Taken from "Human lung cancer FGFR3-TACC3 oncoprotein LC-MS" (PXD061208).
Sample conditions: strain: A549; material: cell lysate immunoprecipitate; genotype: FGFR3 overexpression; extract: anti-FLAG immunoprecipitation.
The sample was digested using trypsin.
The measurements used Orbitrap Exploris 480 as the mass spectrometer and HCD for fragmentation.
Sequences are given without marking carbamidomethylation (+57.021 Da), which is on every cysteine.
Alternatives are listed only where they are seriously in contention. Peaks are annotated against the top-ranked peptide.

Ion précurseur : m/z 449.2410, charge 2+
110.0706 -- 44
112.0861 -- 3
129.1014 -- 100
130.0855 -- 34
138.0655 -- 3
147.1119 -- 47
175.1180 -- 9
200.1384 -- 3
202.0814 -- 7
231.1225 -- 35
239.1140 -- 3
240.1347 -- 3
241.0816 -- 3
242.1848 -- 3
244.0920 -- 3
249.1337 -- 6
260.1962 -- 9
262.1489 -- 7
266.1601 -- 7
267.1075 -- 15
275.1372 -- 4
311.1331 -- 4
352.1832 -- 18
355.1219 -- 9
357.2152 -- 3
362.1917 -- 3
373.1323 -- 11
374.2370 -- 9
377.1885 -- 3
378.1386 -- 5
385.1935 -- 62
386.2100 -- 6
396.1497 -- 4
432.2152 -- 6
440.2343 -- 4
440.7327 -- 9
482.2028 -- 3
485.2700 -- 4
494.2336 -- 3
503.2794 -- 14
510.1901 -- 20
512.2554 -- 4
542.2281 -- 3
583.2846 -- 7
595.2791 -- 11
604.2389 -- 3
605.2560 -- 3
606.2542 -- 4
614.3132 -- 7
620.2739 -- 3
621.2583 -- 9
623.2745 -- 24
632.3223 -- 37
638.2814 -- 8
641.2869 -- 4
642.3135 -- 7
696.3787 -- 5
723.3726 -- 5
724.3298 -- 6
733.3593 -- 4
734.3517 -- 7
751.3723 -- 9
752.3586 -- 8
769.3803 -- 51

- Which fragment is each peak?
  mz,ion
147.1119,y1
260.1962,y2
374.2370,y3
503.2794,y4
632.3223,y5
769.3803,y6
385.1935,y6^2
266.1601,b2
638.2814,b5
751.3723,b6
129.1014,y1-H2O
130.0855,y1-NH3
242.1848,y2-H2O
357.2152,y3-NH3
485.2700,y4-H2O
614.3132,y5-H2O
752.3586,y6-NH3
249.1337,b2-NH3
377.1885,b3-H2O
620.2739,b5-H2O
621.2583,b5-NH3
311.1331,b5-NH3^2
733.3593,b6-H2O
723.3726,a6
440.2343,prec-H2O^2
239.1140,int HE-CO
244.0920,int EN
267.1075,int HE
355.1219,int EEN-H2O
373.1323,int EEN
378.1386,int HEE-H2O
396.1497,int HEE
510.1901,int HEEN
110.0706,imm. H

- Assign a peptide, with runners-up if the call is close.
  {"KHEENLK": 0.99}

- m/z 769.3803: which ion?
  m/z 769.3803: y6, the last 6 residues (HEENLK), charge 1+.